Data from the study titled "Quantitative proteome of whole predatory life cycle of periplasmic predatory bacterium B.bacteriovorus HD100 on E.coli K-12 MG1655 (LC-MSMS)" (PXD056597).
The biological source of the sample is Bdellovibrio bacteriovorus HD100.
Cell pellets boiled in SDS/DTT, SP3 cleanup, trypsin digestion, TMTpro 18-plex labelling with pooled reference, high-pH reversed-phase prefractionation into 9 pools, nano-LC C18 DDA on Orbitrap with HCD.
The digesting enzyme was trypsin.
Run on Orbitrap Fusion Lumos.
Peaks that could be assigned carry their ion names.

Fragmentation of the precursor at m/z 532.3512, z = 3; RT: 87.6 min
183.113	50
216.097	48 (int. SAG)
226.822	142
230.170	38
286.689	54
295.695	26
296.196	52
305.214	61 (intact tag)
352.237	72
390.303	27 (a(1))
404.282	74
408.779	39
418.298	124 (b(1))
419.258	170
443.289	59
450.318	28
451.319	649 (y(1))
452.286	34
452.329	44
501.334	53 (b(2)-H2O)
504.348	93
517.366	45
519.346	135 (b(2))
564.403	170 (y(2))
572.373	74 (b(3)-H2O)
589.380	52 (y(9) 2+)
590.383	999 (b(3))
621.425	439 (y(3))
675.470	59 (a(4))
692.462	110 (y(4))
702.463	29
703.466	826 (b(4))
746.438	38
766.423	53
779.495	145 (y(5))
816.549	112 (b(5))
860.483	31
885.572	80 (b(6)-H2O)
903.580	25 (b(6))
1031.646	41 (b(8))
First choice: (+304.21)-LTAILSAGLK(+304.21) (99%)
PTMs: a TMTpro tag on the N-terminus and a TMTpro tag on K10 | Molecular formula: C61[13C]14H133N13[15N]4O19 | Precursor error: +0.2 ppm | Backbone bonds with an ion: 9 of 9 | Protein: Glycine dehydrogenase (decarboxylating) (gcvP, Q6MPZ6) | Taxon: Bdellovibrio bacteriovorus | Stretches of unproven order: none